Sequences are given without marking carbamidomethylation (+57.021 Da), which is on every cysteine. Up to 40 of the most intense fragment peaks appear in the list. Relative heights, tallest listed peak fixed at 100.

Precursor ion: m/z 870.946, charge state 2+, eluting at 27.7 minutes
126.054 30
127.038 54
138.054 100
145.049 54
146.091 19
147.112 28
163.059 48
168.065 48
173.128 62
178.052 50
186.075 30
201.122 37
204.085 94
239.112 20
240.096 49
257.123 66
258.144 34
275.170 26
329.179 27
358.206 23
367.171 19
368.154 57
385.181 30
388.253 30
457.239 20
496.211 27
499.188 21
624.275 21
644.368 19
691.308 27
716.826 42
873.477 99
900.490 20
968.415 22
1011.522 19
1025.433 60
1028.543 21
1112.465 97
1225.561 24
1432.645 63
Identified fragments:
147.112: y1
173.128: a2
201.122: b2
258.144: y2-17
275.170: y2
329.179: b3
385.181: QQQ internal
388.253: y3
457.239: b4
644.368: y5
900.490: y7
1011.522: y8-17
1028.543: y8
Top candidate: SLQQQQQQQQQLQK
ID confidence: 99%
Lower-ranked matches: none
Modifications: none | Elemental formula: C71H121N25O26 | Backbone bonds with an ion: 9 of 13 | Order not fixed by the main ion series: S1-L2
Looks chimeric with: GGSGGGGSISGGGYGSGGGSGGR, charge 2, m/z 871.37; its peaks: y9 691.308, y12 968.415, y13 1025.433, y14 1112.465

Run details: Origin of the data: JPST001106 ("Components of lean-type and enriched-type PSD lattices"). Recorded for this sample: organism: Rattus norvegicus. The peptides result from digestion with trypsin. How were the spectra acquired? On Q Exactive, using HCD.